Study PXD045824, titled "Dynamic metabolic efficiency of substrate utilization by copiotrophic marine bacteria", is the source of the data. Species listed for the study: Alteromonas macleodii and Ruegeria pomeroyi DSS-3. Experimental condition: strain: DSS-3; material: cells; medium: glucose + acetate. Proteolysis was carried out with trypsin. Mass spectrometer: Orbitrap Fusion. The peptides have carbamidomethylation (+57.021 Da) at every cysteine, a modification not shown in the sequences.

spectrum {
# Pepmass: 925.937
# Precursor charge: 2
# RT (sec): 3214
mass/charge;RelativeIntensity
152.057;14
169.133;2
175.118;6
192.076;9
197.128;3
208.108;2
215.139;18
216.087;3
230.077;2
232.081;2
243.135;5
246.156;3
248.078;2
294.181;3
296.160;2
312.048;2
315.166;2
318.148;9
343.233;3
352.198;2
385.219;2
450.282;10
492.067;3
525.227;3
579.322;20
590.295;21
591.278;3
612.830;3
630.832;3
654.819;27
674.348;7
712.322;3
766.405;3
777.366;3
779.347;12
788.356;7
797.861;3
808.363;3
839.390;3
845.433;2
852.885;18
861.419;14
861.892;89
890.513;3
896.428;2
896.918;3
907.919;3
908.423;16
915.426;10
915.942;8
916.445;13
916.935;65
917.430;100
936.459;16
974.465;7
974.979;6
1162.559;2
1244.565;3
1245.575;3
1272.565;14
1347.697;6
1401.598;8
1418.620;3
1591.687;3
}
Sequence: EIANDESRPMEERFK
ID confidence: 0.99
Chemical formula: C77H123N23O28S
Monoisotopic mass: 1849.8629 Da
Bond coverage: 10 of 14
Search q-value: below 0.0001
Organism: Ruegeria pomeroyi
Observed mass: 1849.859 Da
Order not fixed by the main ion series: A3-N4, S7-R8, P9-E11
Ions assigned:
| m/z | ion |
|---|---|
| 215.139 | a2 |
| 230.077 | internal ND |
| 243.135 | b2 |
| 294.181 | y2 |
| 296.160 | b3-H2O |
| 450.282 | y3 |
| 525.227 | b5-H2O |
| 579.322 | y4 |
| 590.295 | y9²⁺ |
| 654.819 | y10²⁺ |
| 712.322 | y11²⁺ |
| 779.347 | b13²⁺ |
| 852.885 | b14²⁺ |
| 861.419 | y14²⁺ |
| 915.426 | b8 |
| 916.935 | prec-H2O²⁺ |
| 917.430 | prec-NH3²⁺ |
| 936.459 | y7 |
| 1162.559 | y9-NH3 |
| 1272.565 | b11 |
| 1401.598 | b12 |
| 1591.687 | y13-NH3 |